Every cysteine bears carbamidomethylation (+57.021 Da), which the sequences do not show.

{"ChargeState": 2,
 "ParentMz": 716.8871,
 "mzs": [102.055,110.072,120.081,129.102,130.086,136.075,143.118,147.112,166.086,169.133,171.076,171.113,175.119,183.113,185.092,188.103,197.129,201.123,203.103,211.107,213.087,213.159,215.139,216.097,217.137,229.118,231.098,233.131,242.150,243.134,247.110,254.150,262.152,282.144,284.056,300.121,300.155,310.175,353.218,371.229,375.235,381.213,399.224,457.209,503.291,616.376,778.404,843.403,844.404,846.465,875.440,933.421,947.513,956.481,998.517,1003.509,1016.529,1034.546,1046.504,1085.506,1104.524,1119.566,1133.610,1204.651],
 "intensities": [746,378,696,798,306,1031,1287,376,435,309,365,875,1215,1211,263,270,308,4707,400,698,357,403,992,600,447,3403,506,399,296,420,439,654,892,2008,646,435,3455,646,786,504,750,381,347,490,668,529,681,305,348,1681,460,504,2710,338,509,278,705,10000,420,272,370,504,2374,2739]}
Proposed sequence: EVAVSTETLQISR
Conf.: 99%
Modifications: none
Molecular formula: C60H105N17O23
Precursor error: +1.9 ppm
Matched intensity: 72%
Species: Danio rerio
Stretches of unproven order: E1-V2, E7-T8
Annotation: a1 = 102.055 | VA-CO internal = 143.118 | VA internal = 171.113 | y1 = 175.119 | TL-H2O internal = 197.129 | a2 = 201.123 | TE-CO internal = 203.103 | b2-H2O = 211.107 | TE-H2O internal = 213.087 | TL internal = 215.139 | b2 = 229.118 | TE internal = 231.098 | LQ internal = 242.150 | y2 = 262.152 | b3-H2O = 282.144 | b3 = 300.155 | a4 = 371.229 | y3 = 375.235 | b4-H2O = 381.213 | b4 = 399.224 | y4 = 503.291 | y5 = 616.376 | y7 = 846.465 | y8 = 947.513 | y9-H2O = 1016.529 | y9 = 1034.546 | y10 = 1133.610 | y11 = 1204.651

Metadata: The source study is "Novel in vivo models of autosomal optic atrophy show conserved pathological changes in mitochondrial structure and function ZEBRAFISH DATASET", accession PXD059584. The sample comes from Danio rerio. Experimental condition: material: larval heads. Digestion was done with trypsin. Tandem mass spectra were obtained on Q Exactive. The peak lists were processed by MaxQuant, which moves fragments of known charge to their 1+ m/z.